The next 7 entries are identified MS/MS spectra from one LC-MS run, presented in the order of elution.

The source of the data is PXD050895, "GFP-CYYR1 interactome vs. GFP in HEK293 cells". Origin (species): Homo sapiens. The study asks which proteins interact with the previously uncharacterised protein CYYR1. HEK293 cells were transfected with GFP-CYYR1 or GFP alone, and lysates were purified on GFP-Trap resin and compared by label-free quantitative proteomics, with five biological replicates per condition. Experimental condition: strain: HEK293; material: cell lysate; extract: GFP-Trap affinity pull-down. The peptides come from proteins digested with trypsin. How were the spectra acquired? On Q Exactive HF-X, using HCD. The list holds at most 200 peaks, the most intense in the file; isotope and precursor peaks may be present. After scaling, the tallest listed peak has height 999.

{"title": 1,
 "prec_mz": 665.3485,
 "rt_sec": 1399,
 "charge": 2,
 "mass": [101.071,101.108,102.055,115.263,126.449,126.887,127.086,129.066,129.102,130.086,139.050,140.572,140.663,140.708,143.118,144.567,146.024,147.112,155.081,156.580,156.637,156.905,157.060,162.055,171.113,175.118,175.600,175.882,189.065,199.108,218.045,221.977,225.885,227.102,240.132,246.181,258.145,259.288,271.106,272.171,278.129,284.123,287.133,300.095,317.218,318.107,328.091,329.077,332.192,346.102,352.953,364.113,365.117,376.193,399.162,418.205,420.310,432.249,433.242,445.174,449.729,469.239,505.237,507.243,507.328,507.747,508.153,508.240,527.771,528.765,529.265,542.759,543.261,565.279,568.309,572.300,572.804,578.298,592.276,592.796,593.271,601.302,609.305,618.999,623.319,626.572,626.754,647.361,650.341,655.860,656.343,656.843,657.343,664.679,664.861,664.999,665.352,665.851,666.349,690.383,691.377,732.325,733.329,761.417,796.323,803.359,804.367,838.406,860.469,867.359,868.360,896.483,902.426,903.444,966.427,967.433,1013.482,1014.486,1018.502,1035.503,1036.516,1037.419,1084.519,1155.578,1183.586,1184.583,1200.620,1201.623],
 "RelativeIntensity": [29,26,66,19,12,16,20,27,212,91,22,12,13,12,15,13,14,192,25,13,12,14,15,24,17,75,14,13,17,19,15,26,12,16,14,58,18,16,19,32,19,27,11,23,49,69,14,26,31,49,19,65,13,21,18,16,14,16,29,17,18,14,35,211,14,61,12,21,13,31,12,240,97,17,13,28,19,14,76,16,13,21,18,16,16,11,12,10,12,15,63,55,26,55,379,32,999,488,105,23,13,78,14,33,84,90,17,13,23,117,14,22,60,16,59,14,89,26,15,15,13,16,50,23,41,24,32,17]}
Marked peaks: y1 (147.112) | y2 (246.181) | y3 (317.218) | y4 (432.249) | y6 (650.341) | b5 (623.319) | b7++ (376.193) | b8++ (449.729) | b9 (1013.482) | b9++ (507.243) | b10 (1084.519) | b10++ (542.759) | b11 (1183.586) | y1-H2O (129.102) | y1-NH3 (130.086) | b4-NH3 (469.239) | precursor-H2O++ (656.343) | precursor++ (665.352) | K immonium (101.108) | E immonium (102.055) | b9++ M+1 (507.747) | b10++ M+1 (543.261) | precursor-H2O++ M+1 (656.843) | precursor-H2O++ M+2 (657.343) | precursor++ M+1 (665.851) | precursor++ M+2 (666.349) | b9 M+1 (1014.486) | b11 M+1 (1184.583)
Possible peptides:
- LSREHGAFDAVK (0.99)
Modifications: none
Monoisotopic mass: 1328.6837 Da
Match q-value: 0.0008
Protein: C-1-tetrahydrofolate synthase, cytoplasmic (MTHFD1, P11586)
Protein positions: 773-784
Species: Homo sapiens
Another precursor seems to contribute: KGPGEVAGTVTGQK, charge 2, m/z 664.86; its peaks: y3 (332.192) | y4 (433.242) | b6 (568.309) | y8 (761.417) | b10 (896.483) | y13 (1200.620)

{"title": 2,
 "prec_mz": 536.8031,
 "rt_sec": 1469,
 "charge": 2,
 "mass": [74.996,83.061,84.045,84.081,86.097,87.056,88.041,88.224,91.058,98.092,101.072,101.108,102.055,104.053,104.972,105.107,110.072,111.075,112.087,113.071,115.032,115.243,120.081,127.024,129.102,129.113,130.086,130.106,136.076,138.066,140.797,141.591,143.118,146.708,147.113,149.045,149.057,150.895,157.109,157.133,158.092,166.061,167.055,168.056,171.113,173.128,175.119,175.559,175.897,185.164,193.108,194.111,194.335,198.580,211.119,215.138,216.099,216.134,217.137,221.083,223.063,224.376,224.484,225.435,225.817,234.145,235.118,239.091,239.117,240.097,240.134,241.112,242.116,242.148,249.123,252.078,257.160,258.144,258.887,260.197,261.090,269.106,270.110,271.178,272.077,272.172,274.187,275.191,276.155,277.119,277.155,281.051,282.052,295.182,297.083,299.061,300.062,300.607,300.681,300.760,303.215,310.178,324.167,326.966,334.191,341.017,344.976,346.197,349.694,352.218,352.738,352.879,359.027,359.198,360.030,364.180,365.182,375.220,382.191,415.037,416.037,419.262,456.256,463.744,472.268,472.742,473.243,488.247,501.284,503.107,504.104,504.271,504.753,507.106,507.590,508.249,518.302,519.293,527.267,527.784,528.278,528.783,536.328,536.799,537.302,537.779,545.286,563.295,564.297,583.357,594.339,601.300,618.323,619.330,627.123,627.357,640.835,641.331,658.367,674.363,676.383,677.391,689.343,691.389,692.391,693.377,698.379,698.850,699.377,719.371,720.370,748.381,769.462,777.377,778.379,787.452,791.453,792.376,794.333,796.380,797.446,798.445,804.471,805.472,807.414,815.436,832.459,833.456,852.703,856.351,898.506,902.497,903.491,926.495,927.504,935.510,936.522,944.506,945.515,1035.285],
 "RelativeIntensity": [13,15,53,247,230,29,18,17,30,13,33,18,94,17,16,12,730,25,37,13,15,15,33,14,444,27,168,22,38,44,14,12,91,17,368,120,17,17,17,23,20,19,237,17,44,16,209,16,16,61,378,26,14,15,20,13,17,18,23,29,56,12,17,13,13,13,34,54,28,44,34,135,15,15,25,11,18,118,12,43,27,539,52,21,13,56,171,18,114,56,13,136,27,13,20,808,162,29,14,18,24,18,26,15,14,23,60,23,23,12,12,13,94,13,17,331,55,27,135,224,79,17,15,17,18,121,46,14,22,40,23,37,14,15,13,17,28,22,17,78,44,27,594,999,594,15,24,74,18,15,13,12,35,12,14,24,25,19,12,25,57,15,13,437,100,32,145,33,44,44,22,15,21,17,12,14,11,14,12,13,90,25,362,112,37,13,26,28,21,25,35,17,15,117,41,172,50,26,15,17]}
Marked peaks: y1 (147.113) | y2 (276.155) | y3 (375.220) | y4 (504.271) | y7 (902.497) | y8++ (501.284) | b2 (171.113) | b4 (456.256) | b6 (698.379) | b6++ (349.694) | b7 (797.446) | b8 (926.495) | b8++ (463.744) | y1-H2O (129.102) | y1-NH3 (130.086) | y2-H2O (258.144) | a2 (143.118) | precursor++ (536.799) | E-H2O immonium (84.045) | K-NH3 immonium (84.081) | L/I immonium (86.097) | K immonium (101.108) | E immonium (102.055) | R-NH3 immonium (112.087) | R immonium (129.113) | y1-H2O M+1 (130.106) | precursor++ M+1 (537.302) | b6 M+1 (699.377) | b7 M+1 (798.445) | b8 M+1 (927.504)
Possible peptides:
- AVERLEVEK (0.99)
Modifications: none
Monoisotopic mass: 1071.5924 Da
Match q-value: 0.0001
Protein: Vigilin (HDLBP, Q00341)
Protein positions: 223-231
Species: Homo sapiens
Another precursor seems to contribute: HMLPSGFRK, charge 2, m/z 536.79; its peaks: b2 (269.106) | y2 (303.215) | b3 (382.191) | y5 (594.339) | y6 (691.389) | y7 (804.471) | y8 (935.510)

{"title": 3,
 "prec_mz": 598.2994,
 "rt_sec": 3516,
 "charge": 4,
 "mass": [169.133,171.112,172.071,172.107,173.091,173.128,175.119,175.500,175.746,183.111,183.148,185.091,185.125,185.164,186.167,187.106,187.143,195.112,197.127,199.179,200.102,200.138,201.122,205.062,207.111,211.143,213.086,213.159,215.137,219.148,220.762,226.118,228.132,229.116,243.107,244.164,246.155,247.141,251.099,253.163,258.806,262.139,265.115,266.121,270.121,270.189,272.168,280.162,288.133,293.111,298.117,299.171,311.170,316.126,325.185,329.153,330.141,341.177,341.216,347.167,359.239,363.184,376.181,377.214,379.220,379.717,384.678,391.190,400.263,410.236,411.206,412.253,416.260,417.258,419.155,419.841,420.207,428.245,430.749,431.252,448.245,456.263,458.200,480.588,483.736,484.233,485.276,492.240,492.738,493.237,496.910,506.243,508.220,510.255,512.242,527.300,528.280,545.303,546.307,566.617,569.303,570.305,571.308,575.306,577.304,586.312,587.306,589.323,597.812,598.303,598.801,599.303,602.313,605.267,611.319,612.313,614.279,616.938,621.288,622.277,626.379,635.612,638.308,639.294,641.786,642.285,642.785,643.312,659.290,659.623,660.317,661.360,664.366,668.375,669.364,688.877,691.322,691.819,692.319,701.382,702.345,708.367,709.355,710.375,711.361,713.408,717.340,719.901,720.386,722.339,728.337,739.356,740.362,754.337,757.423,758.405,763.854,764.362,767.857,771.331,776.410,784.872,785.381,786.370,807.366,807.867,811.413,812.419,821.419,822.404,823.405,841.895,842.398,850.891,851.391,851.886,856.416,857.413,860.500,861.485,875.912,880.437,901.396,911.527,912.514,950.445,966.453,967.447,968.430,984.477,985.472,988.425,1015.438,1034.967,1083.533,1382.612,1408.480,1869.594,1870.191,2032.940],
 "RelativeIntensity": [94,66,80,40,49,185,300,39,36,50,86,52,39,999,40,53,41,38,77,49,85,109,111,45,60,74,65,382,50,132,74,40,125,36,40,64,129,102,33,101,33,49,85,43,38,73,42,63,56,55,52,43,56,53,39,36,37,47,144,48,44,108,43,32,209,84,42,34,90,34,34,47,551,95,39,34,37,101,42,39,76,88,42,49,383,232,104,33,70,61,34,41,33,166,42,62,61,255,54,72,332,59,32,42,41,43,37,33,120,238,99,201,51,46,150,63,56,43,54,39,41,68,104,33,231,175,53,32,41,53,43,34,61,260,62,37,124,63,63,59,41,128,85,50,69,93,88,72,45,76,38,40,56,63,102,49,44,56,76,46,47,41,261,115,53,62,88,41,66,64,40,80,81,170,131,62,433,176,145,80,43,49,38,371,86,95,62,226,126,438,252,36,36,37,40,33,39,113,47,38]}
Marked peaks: y1 (175.119) | y2 (246.155) | y3 (359.239) | y4 (416.260) | y5 (545.303) | y6 (708.367) | y7 (822.404) | y11 (1382.612) | b2 (270.189) | b5 (569.303) | b6 (668.375) | b8 (880.437) | b10++ (586.312) | b12++ (711.361) | b14++ (841.895) | b19+++ (739.356) | y5-H2O (527.300) | y5-NH3 (528.280) | b2-NH3 (253.163) | b10-H2O++ (577.304) | b12-H2O++ (702.345) | precursor++++ (598.303) | y5 M+1 (546.307) | b5 M+1 (570.305) | b5 M+2 (571.308) | y7 M+1 (823.405) | b14++ M+1 (842.398)
Possible peptides:
- LRPSDVPDKYYSFNYEGIAR (0.99)
Modifications: none
Monoisotopic mass: 2389.1703 Da
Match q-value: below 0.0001
Protein: Ectonucleotide pyrophosphatase/phosphodiesterase family member 1 (ENPP1, P22413)
Protein positions: 457-476
Species: Homo sapiens
Another precursor seems to contribute: LVQAFQFTDK, charge 2, m/z 598.82; its peaks: b2 (213.159) | y2 (262.139) | b3 (341.216) | y3 (363.184) | b4 (412.253) | y4 (510.255) | y6 (785.381) | y7 (856.416) | y8 (984.477)

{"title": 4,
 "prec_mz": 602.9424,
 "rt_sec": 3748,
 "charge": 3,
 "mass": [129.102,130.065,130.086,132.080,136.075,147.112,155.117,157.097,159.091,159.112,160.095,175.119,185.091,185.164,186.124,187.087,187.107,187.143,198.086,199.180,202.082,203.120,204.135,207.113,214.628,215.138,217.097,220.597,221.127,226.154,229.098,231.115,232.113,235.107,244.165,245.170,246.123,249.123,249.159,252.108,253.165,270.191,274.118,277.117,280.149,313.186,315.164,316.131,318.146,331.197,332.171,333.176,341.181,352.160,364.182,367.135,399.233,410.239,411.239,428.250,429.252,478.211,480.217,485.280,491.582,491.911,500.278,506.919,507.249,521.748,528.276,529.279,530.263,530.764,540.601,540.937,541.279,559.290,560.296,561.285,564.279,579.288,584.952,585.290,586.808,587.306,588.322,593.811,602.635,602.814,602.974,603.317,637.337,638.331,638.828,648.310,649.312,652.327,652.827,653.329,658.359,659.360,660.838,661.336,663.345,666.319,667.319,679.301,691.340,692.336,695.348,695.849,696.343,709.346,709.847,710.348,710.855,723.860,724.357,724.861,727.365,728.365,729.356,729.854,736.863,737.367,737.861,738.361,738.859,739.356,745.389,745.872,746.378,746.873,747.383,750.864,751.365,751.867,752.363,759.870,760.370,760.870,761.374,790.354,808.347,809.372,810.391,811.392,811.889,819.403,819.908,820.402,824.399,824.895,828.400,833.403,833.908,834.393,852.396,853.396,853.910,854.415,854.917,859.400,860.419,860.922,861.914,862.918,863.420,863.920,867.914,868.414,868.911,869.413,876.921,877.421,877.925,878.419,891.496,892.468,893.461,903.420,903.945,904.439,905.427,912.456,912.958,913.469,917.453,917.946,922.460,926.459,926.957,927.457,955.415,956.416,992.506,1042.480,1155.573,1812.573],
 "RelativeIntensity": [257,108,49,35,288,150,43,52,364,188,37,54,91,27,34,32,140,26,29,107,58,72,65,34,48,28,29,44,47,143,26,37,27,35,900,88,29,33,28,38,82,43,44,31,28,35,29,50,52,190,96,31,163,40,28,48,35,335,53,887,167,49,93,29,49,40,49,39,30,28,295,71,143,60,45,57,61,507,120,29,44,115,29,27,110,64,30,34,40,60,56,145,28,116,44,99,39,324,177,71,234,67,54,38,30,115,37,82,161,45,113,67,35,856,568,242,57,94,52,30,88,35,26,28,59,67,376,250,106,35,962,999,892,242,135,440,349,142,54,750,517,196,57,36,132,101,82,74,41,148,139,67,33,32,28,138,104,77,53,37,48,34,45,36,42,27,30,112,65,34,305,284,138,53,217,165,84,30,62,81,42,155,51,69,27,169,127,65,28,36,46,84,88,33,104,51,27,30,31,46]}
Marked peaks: y1 (147.112) | y2 (204.135) | y5 (564.279) | y6 (679.301) | y7 (808.347) | y8 (955.415) | y8++ (478.211) | b2 (252.108) | b3 (367.135) | b4 (480.217) | b5 (579.288) | b6 (666.319) | b7 (852.396) | y1-H2O (129.102) | y1-NH3 (130.086) | y2-H2O (186.124) | y2-NH3 (187.107) | y3-H2O (315.164) | b6-H2O (648.310) | b7-H2O (834.393) | a7 (824.399) | W immonium (159.091) | W immonium M+1 (160.095) | b6-H2O M+1 (649.312) | b6 M+1 (667.319) | b7 M+1 (853.396) | y8 M+1 (956.416)
Possible peptides:
- HNDLVSWFEDCKEGK (0.90)
Modifications: none
Monoisotopic mass: 1805.8043 Da
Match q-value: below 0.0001
Protein: RNA ligase 1 (RLIG1, Q8N999)
Protein positions: 234-248
Species: Homo sapiens

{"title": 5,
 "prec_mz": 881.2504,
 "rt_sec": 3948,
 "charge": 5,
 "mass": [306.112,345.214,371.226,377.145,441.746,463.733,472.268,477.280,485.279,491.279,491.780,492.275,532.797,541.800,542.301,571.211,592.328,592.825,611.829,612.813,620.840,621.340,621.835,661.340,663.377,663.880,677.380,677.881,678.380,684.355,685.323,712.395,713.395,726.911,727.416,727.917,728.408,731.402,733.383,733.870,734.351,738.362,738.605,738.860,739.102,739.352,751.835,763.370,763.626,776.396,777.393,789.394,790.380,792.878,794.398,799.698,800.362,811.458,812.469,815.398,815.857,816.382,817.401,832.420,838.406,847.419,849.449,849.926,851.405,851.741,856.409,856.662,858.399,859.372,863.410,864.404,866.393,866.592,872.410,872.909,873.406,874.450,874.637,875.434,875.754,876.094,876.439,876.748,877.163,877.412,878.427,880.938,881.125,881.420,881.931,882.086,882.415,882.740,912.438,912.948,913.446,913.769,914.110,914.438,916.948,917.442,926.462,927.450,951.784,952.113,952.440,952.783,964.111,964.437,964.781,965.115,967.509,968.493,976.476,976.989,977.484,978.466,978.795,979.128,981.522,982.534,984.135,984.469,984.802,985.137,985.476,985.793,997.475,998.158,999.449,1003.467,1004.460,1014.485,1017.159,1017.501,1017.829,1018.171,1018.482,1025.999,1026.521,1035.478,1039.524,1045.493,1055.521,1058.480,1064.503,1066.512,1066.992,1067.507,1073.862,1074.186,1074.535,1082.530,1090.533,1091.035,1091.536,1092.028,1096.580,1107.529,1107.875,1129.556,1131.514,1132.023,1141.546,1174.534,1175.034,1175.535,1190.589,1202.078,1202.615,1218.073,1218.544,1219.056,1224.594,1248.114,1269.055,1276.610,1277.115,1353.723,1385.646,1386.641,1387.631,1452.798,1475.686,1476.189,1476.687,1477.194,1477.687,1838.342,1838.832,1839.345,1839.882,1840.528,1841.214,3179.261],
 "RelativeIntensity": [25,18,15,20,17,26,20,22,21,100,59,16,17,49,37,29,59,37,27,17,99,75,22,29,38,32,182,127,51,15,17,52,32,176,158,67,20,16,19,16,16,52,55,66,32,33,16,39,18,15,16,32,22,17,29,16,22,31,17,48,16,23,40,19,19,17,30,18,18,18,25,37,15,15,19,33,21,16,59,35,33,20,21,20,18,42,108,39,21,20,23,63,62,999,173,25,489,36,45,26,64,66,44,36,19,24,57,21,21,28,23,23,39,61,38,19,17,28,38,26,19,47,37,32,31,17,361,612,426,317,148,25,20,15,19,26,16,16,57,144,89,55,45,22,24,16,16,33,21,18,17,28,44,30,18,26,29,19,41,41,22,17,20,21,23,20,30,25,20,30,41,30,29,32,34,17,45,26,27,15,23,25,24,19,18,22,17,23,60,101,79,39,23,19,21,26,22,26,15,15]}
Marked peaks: y6 (661.340) | y7 (789.394) | y8 (926.462) | y8++ (463.733) | y9 (1039.524) | y10 (1096.580) | y11++ (612.813) | y13++ (733.383) | y16++ (912.438) | y17++ (976.476) | y18++ (1025.999) | y18+++ (684.355) | y19++ (1090.533) | y21++ (1190.589) | y22++ (1248.114) | y22+++ (832.420) | y23++ (1276.610) | y23+++ (851.405) | y24+++ (913.446) | y25+++ (951.784) | y26++ (1475.686) | y26+++ (984.135) | y27+++ (1017.159) | y29+++ (1073.862) | y30+++ (1107.529) | b7++ (441.746) | b8++ (491.279) | b9++ (541.800) | b10++ (592.328) | b11++ (620.840) | b12 (1353.723) | b12++ (677.380) | b13 (1452.798) | b13++ (726.911) | b19++ (1055.521) | y18-NH3++ (1017.501) | b9-H2O++ (532.797) | b11-H2O++ (611.829) | int. TGIV (371.226) | int. PDWGD (571.211) | b8++ M+1 (491.780) | b9++ M+1 (542.301) | b10++ M+1 (592.825) | b11++ M+1 (621.340) | b12++ M+1 (677.881) | b12++ M+2 (678.380) | b13++ M+1 (727.416) | b13++ M+2 (727.917) | y23+++ M+1 (851.741) | y25+++ M+1 (952.113) | y25+++ M+2 (952.440) | y26+++ M+1 (984.469) | y26+++ M+2 (984.802) | y26+++ M+3 (985.137) | y19++ M+1 (1091.035) | y19++ M+2 (1091.536) | y19++ M+3 (1092.028) | y23++ M+1 (1277.115) | y26++ M+1 (1476.189) | y26++ M+2 (1476.687) | y26++ M+3 (1477.194)
Possible peptides:
- HIKKPDYVTTGIVPDWGDSIEVKNEDQIQGLHQACQLAR (0.99)
Modifications: none
Monoisotopic mass: 4401.2176 Da
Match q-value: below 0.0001
Protein: Methionine aminopeptidase 1D, mitochondrial (METAP1D, Q6UB28)
Protein positions: 67-105
Species: Homo sapiens

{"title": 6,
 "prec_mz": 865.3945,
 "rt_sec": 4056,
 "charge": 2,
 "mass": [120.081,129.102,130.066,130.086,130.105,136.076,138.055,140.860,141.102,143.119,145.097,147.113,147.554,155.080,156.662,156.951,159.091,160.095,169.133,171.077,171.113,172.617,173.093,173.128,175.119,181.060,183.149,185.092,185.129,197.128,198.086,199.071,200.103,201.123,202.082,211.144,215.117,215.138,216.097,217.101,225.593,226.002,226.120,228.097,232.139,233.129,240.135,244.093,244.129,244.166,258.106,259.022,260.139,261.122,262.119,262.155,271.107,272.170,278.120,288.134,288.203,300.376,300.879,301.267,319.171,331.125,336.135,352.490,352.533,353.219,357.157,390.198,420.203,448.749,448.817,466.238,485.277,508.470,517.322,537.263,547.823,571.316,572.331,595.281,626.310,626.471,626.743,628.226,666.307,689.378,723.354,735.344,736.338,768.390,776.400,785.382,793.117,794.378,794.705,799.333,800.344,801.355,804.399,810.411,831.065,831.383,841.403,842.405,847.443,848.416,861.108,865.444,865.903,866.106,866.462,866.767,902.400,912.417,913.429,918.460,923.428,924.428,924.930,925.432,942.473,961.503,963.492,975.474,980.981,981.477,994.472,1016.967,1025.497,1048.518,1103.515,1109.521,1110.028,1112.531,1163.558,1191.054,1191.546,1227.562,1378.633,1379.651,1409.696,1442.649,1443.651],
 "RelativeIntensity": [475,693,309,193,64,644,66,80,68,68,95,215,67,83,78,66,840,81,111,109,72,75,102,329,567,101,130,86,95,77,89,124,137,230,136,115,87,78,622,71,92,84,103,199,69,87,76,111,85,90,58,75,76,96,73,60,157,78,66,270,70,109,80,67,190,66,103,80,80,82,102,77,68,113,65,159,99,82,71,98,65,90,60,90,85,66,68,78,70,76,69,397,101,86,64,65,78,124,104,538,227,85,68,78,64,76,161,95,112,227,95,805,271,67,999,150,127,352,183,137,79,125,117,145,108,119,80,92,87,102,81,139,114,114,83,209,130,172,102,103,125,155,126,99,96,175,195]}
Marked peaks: y1 (175.119) | y2 (232.139) | y3 (319.171) | y4 (466.238) | y5 (595.281) | y7 (799.333) | y8 (912.417) | y9 (1025.497) | y10 (1112.531) | y11 (1227.562) | y13 (1442.649) | b2 (288.134) | y2-NH3 (215.117) | y8-CH4SO (848.416) | y9-CH4SO (961.503) | y11-CH4SO (1163.558) | b3-H2O (357.157) | a2 (260.139) | int. SQD (331.125) | F immonium (120.081) | W immonium (159.091) | W immonium M+1 (160.095) | y13 M+1 (1443.651)
Possible peptides:
- WTSQDSLLGM(ox)EFSGR (0.99)
Modifications: oxidation on M10
Monoisotopic mass: 1728.7777 Da
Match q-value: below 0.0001
Protein: Fatty acid synthase (FASN, P49327)
Protein positions: 1592-1606
Species: Homo sapiens

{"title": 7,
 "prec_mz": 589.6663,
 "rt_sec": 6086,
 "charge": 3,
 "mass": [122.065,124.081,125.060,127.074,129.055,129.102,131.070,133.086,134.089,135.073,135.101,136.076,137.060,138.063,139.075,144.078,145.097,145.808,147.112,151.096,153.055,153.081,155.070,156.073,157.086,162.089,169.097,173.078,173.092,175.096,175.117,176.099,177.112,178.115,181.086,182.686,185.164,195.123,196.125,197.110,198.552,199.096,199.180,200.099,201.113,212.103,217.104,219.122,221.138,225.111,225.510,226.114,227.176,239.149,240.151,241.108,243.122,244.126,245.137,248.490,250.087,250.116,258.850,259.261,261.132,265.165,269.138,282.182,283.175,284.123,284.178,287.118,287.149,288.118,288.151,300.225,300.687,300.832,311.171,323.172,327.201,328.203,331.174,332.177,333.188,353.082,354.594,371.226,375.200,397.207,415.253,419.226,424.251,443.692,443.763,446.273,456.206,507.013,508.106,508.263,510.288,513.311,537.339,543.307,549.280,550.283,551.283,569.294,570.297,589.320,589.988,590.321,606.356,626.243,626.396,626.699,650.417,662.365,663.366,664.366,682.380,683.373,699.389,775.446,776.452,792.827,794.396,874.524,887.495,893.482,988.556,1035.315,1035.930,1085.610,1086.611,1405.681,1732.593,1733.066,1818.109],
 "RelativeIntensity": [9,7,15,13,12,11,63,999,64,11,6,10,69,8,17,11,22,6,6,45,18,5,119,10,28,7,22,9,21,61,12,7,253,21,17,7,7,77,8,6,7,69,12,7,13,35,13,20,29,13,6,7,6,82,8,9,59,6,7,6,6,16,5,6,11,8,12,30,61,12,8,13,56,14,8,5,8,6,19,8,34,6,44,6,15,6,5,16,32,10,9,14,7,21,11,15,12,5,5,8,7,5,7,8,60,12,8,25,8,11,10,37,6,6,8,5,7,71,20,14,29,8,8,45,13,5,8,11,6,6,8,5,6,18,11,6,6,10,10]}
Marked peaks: y1 (175.117) | y3 (333.188) | y4 (446.273) | y5 (549.280) | y6 (662.365) | y7 (775.446) | y8 (874.524) | y9 (988.556) | y10 (1085.610) | y10++ (543.307) | b2 (173.092) | b3 (288.118) | b5 (456.206) | b6 (569.294) | b7 (682.380) | b9 (893.482) | y6-NH3++ (323.172) | a2 (145.097) | y5 M+1 (550.283) | y5 M+2 (551.283) | b6 M+1 (570.297) | y6 M+1 (663.366) | y6 M+2 (664.366) | y7 M+1 (776.452) | y10 M+1 (1086.611)
Possible peptides:
- TADPAILPNVLICLASR (0.90)
Modifications: none
Monoisotopic mass: 1765.9760 Da
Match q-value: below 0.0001
Protein: Schlafen family member 11 (SLFN11, Q7Z7L1)
Protein positions: 872-888
Species: Homo sapiens